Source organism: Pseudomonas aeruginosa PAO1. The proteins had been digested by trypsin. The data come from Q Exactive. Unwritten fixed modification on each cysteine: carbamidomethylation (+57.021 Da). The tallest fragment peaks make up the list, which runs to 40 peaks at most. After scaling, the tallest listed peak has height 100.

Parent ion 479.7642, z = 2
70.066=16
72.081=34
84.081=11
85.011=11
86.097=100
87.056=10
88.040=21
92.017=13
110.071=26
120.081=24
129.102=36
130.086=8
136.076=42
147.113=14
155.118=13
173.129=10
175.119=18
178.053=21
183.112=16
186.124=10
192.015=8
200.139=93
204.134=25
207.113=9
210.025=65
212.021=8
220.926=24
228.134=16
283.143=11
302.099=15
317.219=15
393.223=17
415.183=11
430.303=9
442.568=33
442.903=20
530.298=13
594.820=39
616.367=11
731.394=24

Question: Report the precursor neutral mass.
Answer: Multiplying (m/z − 1.00728) by 2 gives a neutral mass of 957.514 Da.

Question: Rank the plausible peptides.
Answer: NLDADILGK [almost certain]

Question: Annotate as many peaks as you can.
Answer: 84.081 imm(K-NH3) | 86.097 imm(L/I) | 87.056 a1 | 88.040 imm(D) | 129.102 y1-H2O | 130.086 y1-NH3 | 147.113 y1 | 186.124 y2-H2O | 200.139 a2 | 204.134 y2 | 228.134 b2 | 302.099 int DAD | 317.219 y3 | 415.183 int LDAD | 430.303 y4 | 616.367 y6 | 731.394 y7

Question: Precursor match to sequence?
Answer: theoretical_mz=479.7638; error=+0.8 ppm.

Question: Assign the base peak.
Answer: Peak at m/z 86.097, assigned imm(L/I): the immonium ion of leucine or isoleucine.

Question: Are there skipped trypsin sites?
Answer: No, none.

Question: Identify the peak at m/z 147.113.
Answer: m/z 147.113 corresponds to y1, i.e. the last residue (K), charge 1+.